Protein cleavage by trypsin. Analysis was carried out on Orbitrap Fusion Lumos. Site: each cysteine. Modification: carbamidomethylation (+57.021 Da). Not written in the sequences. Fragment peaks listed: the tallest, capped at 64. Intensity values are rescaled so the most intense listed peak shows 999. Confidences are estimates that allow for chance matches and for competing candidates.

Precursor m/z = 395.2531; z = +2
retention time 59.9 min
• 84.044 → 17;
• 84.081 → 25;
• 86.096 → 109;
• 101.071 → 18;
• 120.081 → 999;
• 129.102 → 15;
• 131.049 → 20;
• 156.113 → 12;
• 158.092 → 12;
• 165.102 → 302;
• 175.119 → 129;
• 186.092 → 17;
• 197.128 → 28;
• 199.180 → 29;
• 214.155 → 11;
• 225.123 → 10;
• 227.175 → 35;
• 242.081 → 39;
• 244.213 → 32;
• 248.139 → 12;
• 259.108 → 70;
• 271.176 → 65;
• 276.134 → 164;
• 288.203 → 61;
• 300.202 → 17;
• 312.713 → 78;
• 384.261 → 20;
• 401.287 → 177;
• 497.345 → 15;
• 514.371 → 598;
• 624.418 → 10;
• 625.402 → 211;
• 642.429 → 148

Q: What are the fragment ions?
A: 120.081 [F immonium] | 514.371 [y4] | 625.402 [y6-NH3] | 401.287 [y3] | 276.134 [b3] | 642.429 [y6] | 175.119 [y1] | 86.096 [L/I immonium] | 271.176 [y2-NH3] | 288.203 [y2] | 227.175 [internal LI] | 199.180 [internal LI-CO] | 384.261 [y3-NH3] | 497.345 [y4-NH3] | 248.139 [a3] | 158.092 [y1-NH3]

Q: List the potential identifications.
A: FGALIIR
ID confidence: almost certain